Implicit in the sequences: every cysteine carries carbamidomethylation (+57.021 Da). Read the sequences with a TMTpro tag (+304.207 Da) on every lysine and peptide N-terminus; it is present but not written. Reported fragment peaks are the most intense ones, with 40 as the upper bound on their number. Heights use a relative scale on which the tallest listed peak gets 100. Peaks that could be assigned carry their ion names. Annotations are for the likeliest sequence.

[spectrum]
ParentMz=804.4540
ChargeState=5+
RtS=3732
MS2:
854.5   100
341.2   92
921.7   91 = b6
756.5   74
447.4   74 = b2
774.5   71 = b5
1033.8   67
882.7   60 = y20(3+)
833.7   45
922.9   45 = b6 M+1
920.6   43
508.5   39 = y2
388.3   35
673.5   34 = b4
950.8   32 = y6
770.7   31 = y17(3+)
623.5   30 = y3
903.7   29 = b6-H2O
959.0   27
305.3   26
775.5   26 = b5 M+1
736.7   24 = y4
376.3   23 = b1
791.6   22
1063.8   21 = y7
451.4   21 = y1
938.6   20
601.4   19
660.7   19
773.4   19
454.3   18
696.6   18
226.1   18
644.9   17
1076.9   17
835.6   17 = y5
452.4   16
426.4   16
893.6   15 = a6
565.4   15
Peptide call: AAPETFPQDIFSTGLKPVGGPVHLDVLDGK - 99%
Mods: only the fixed ones; Elemental formula: C166[13C]21H296N38[15N]6O52; Cleavages seen: 14 of 29; Protein's organism: Mus musculus; Order not shown by the fragments: P3-E4, P7-I10, F11-T13, G14-H23

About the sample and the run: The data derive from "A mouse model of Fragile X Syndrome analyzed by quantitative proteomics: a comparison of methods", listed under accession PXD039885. The sample under study is from Mus musculus. Sample conditions: material: cerebellum; tmt mix: wild type and Fmr1 knockout. Cleaved with trypsin. Instrument used: Orbitrap Eclipse. Fragmentation used: HCD. MS2 resolution: low (0.5 m/z tolerance).